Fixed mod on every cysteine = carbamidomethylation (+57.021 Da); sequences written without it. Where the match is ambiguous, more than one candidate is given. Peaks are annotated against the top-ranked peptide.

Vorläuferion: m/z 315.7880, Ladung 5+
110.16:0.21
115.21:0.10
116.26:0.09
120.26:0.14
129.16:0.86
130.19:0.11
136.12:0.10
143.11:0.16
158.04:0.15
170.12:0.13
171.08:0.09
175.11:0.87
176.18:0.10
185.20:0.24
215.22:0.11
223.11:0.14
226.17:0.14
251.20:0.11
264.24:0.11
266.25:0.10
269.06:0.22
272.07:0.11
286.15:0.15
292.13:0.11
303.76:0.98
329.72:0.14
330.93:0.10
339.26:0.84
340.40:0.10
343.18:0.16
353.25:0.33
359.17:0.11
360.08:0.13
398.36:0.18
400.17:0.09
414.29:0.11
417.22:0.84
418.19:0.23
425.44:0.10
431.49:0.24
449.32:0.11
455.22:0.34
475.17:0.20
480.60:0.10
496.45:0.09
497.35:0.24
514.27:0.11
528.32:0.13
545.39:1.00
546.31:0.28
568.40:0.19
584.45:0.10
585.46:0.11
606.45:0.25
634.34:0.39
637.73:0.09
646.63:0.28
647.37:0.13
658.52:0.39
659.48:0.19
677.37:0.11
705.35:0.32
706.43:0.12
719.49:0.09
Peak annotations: 175.11: y1; 417.22: y3; 545.39: y4; 658.52: y5; 646.63: y11^2; 455.22: y12^3; 353.25: b7-H2O^2; 185.20: a2; 110.16: imm. H; 418.19: y3+i; 546.31: y4+i; 659.48: y5+i
Assignment: IVAGERPGHLKLER, confident
Modified residues: none
Cleavages seen: 6 of 13
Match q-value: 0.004
Protein match: 8-amino-7-oxononanoate synthase (rkpG, A0A1S1P5A9)
Species: Methylorubrum extorquens
Measured neutral mass: 1573.904 Da
Order not shown by the fragments: I1-V2, G4-H9, L12-E13

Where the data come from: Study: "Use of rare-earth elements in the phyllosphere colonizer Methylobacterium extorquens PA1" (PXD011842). The origin of the sample is Methylorubrum extorquens PA1. Experimental condition: strain: PA1; material: bacterial cells. Digestion protease: trypsin. Peptides were fragmented with HCD and the spectra were recorded on Orbitrap Fusion. MS2 resolution: low (0.5 m/z tolerance).